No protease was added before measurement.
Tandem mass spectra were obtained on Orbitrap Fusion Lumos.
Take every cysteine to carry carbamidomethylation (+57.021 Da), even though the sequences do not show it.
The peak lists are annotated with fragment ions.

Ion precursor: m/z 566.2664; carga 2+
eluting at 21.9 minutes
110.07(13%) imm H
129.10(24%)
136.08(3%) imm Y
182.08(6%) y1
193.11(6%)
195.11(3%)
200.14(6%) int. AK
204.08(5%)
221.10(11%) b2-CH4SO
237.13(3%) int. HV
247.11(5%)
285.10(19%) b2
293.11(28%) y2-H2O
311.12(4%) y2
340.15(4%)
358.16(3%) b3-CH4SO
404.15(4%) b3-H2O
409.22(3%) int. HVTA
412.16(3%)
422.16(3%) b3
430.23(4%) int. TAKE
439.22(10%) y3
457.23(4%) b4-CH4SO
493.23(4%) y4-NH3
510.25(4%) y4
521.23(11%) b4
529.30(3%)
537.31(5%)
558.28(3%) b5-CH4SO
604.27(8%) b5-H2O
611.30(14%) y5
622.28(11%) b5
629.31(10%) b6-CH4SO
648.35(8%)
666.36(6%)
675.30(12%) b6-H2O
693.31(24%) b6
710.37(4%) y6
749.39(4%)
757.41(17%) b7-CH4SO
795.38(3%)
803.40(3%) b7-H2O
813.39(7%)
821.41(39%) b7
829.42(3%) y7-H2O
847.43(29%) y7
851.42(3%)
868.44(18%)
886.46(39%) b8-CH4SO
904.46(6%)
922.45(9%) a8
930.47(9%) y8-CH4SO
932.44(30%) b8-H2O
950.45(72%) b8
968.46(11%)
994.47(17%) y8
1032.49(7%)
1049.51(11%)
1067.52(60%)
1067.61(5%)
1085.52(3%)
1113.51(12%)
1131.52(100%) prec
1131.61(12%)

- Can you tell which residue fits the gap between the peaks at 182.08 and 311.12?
  Here the gap is 129.04, a match for glutamate (E) with its residue mass of 129.04.

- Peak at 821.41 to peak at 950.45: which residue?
  Difference 129.04, in line with glutamate (E) (residue mass 129.04).

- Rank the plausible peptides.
  1. HM[+15.9949]HVTAKEY: 0.99